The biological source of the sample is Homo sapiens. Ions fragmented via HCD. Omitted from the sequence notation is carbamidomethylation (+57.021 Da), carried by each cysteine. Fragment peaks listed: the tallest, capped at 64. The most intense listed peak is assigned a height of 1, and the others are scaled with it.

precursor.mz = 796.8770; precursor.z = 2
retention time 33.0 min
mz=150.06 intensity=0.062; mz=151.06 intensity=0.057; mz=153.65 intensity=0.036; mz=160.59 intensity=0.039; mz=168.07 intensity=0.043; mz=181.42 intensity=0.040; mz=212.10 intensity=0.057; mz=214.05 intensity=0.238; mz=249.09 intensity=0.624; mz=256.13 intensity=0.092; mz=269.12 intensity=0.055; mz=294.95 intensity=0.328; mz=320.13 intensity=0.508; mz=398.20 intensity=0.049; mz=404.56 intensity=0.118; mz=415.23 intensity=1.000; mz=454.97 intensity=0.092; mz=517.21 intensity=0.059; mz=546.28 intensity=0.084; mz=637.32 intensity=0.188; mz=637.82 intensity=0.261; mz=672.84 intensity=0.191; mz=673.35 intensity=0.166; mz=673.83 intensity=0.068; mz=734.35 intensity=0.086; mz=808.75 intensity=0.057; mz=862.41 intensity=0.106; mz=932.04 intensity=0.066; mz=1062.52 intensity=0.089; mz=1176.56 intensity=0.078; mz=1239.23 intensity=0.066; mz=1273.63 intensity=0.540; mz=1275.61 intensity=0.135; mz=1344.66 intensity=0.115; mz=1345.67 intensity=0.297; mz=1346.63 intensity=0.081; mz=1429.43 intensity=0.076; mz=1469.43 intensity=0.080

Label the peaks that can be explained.
m/z 212.10: PN internal
m/z 249.09: b2
m/z 256.13: b3-CH4SO
m/z 269.12: PGN internal
m/z 320.13: b3
m/z 398.20: y4-NH3
m/z 415.23: y4
m/z 546.28: y5
m/z 637.32: y12++
m/z 637.82: y12++ iso1
m/z 672.84: y13++
m/z 734.35: y7
m/z 862.41: y8
m/z 1062.52: y10
m/z 1176.56: y11
m/z 1273.63: y12
m/z 1344.66: y13

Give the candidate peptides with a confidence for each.
TM[Oxidation]APNSLQTSMPGNK 99%

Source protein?
Ameloblastin (AMBN, Q9NP70), residues 417 to 431.

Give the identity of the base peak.
The peak at m/z 415.23 is y4: the last 4 residues (PGNK), charge 1+.

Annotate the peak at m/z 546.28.
The peak at m/z 546.28 comes from y5, that is, the last 5 residues (MPGNK), charge 1+.

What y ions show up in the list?
y4, y5, y7, y8, y10, y11, y12 and y13.